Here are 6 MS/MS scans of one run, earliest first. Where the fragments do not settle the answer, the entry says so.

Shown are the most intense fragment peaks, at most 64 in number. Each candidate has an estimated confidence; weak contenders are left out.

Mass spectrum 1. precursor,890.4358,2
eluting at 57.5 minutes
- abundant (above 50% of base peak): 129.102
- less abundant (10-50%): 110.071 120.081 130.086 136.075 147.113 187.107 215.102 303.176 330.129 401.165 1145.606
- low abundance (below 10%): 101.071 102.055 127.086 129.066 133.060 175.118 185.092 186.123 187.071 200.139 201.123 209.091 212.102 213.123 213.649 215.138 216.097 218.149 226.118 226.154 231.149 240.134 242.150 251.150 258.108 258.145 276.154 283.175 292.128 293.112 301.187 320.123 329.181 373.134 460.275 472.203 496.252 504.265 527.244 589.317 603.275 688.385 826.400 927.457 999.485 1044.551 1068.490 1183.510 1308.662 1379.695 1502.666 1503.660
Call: DVDAAYTNK[Glutaryl]VELEAK
P(correct): 85%
Next best: anything else (prob. 15%)
Intensity explained: 51%
Cleavages seen: 11 of 14
Precursor neutral mass: 1778.857 Da
Annotated peaks: y1-H2O (129.102); Y immonium (136.075); b3 (330.129); a2 (187.107); y1 (147.113); y1-NH3 (130.086); b2 (215.102); y9 (1145.606); b4 (401.165); y2 (218.149); y10 (1308.662); y5 (589.317); internal DAA (258.108); y8 (1044.551); y3-H2O (329.181); E immonium (102.055); y4 (460.275); b5 (472.203); y6 (688.385); y2-H2O (200.139); y11 (1379.695); y2-NH3 (201.123)

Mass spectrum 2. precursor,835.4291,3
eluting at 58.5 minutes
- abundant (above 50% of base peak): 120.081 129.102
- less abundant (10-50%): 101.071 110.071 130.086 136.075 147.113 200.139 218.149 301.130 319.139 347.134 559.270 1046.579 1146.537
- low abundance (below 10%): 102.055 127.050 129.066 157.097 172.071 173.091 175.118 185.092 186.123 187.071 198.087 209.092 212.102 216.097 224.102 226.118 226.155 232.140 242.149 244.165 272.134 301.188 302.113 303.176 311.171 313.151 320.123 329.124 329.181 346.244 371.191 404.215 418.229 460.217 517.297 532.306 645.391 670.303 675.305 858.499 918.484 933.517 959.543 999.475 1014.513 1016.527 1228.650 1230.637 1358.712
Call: [Formyl]-NGFIQSLKDDPSQSTNVLGEAKK
P(correct): 35%
Next best: NGFIQS[Formyl]LKDDPSQSTNVLGEAKK (prob. 10%); anything else (prob. 55%)
The peaks do not settle the modification site.
Precursor neutral mass: 2503.265 Da
Annotated peaks (first sequence): y1-H2O (129.102); F immonium (120.081); b3 (347.134); a3 (319.139); Q immonium (101.071); y1 (147.113); y10 (1046.579); b10 (1146.537); y1-NH3 (130.086); y6 (645.391); internal IQS (329.181); b4 (460.217); y13 (1358.712); y5 (532.306); y9 (959.543); b6 (675.305); internal IQS-H2O (311.171); y3 (346.244); E immonium (102.055); internal PSQ (313.151); y8 (858.499); b3-H2O (329.124); a2 (172.071); internal LGEA (371.191); y19-NH3++ (1014.513)

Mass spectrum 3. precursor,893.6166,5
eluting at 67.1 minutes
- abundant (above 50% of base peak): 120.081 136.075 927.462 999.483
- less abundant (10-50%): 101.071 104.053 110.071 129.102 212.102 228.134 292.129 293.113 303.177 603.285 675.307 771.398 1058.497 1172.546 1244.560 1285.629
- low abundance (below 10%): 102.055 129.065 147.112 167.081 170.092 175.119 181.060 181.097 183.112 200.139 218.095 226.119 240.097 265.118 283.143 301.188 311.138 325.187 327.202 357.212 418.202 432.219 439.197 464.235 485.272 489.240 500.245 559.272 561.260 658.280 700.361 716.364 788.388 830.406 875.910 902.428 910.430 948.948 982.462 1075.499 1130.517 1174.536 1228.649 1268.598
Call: none found
Precursor neutral mass: 4463.047 Da

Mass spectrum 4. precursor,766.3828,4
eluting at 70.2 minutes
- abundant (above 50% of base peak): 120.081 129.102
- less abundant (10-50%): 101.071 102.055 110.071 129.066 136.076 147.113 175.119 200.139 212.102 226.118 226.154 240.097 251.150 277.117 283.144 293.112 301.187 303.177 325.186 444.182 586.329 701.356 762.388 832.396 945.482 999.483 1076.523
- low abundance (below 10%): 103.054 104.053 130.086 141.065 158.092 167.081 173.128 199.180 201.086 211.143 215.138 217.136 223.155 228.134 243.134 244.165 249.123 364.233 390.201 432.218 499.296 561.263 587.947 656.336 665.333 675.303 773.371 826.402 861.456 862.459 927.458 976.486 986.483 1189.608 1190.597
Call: N[Deamidated]GRDPGEVRPDITHQSLLMLMDSPLNR
P(correct): 85%
Next best: anything else (prob. 15%)
Intensity explained: 29%
Cleavages seen: 10 of 26
Precursor neutral mass: 3061.502 Da
Annotated peaks: H immonium (110.071); y5 (586.329); y6 (701.356); y7 (832.396); y9 (1076.523); y8 (945.482); Q immonium (101.071); b4 (444.182); E immonium (102.055); y1 (175.119); internal PLN (325.186); y10 (1189.608); y4 (499.296); M immonium (104.053); b14++ (773.371); y8-H2O (927.458); y1-NH3 (158.092); b22+++ (826.402)

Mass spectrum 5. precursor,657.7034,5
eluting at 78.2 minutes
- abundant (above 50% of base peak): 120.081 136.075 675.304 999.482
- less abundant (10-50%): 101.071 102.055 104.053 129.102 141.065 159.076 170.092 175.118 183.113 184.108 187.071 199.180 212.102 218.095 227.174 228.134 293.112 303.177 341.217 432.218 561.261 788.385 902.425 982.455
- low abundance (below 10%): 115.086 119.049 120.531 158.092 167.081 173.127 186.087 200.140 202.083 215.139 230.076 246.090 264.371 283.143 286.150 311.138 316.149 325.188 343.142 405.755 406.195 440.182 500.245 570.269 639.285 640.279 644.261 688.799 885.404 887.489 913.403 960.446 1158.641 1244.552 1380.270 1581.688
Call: ADNNFNKEQQN[Deamidated]AFYEILNMPNLNEEQR
P(correct): 20%
Next best: ADNN[Deamidated]FNKEQQNAFYEILNMPNLNEEQR (prob. 15%); ADN[Deamidated]NFNKEQQNAFYEILNMPNLNEEQR (prob. 15%); ADNNFN[Deamidated]KEQQNAFYEILNMPNLNEEQR (prob. 15%); anything else (prob. 35%)
Precursor neutral mass: 3283.481 Da
Annotated peaks (first sequence): Y immonium (136.075); y8 (999.482); F immonium (120.081); y5 (675.304); internal LN (228.134); y4 (561.261); y2 (303.177); internal PN (212.102); internal YE (293.112); M immonium (104.053); y8-NH3 (982.455); y6 (788.385); y3 (432.218); E immonium (102.055); y1 (175.118); internal ILN (341.217); y7 (902.425); a2 (159.076); internal PN-CO (184.108); internal NM-CO (218.095); internal IL (227.174); internal IL-CO (199.180); b2 (187.071); Q immonium (101.071); y8++ (500.245); y2-NH3 (286.150); internal FY (311.138); internal FYE (440.182); internal FY-CO (283.143); y7-NH3 (885.404); internal DN (230.076); internal YEI (406.195); internal NMP (343.142); internal PNL (325.188); b11-NH3++ (644.261); internal NM (246.090); internal DN-CO (202.083); y1-NH3 (158.092); internal LN-CO (200.140)

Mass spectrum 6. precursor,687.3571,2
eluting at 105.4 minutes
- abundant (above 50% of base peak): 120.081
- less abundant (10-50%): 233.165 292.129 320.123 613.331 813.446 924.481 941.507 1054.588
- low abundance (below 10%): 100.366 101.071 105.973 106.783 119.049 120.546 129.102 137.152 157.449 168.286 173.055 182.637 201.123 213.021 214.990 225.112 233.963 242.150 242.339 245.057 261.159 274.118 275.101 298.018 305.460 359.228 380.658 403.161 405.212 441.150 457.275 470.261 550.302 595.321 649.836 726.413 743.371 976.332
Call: GDFLNVPLEQNK
P(correct): 35%
Next best: anything else (prob. 65%)
Precursor neutral mass: 1372.700 Da
Annotated peaks: F immonium (120.081); y8-NH3 (924.481); b3 (320.123); y8 (941.507); y5-H2O (613.331); a3 (292.129); y9 (1054.588); Q immonium (101.071); b7 (743.371); y2 (261.159); y1-H2O (129.102); y11-H2O++ (649.836); b2 (173.055)

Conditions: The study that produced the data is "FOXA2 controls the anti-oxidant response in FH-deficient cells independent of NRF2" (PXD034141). The biological source of the sample is Mus musculus. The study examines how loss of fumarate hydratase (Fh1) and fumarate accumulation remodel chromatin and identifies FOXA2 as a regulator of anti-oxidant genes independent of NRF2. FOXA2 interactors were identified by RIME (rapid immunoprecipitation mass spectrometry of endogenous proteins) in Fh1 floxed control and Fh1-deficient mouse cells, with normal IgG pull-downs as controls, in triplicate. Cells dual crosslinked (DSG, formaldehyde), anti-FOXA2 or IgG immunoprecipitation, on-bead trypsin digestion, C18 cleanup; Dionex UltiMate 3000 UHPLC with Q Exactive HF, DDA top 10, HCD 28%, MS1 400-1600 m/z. Sample details: strain: Fh1-/- clone 1 cell line; material: cells; genotype: Fh1 knockout; time: 48 hours culture; extract: RIME immunoprecipitation, on-bead tryptic digest. Proteins were cut into peptides with trypsin. Instrument: Q Exactive HF, HCD.